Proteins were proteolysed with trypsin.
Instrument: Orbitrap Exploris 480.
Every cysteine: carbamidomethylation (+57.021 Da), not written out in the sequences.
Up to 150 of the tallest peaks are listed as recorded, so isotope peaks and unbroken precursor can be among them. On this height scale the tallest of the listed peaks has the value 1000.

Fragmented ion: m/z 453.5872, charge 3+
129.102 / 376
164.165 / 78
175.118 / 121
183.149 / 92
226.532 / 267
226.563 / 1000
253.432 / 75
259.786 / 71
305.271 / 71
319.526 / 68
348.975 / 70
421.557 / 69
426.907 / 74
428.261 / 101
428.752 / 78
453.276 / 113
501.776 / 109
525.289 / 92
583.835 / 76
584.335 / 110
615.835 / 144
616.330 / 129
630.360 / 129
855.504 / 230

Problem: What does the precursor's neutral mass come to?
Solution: 1357.740 Da, the result of (m/z minus 1.00728) times 3.

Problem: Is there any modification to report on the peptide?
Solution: Yes, it is modified: oxidation on M4.

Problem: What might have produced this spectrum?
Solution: KVEM[Oxidation]PKENIVR
Confidence: confident

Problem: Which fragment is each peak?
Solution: 175.12 y1, 428.26 y7²⁺, 501.78 y8²⁺, 583.84 y10-CH4SO²⁺, 615.84 y10²⁺, 630.36 y5, 855.50 y7

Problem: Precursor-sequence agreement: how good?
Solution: By calculation the m/z is 453.5869, which means an error of +0.7 ppm.

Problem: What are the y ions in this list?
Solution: y1, y5, y7, y8 and y10.

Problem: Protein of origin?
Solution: CBM20 domain-containing protein (Ferpe_1782, H9UE92), residues 251 to 261.

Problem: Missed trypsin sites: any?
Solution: 2, on the C-terminal side of K1 and K6.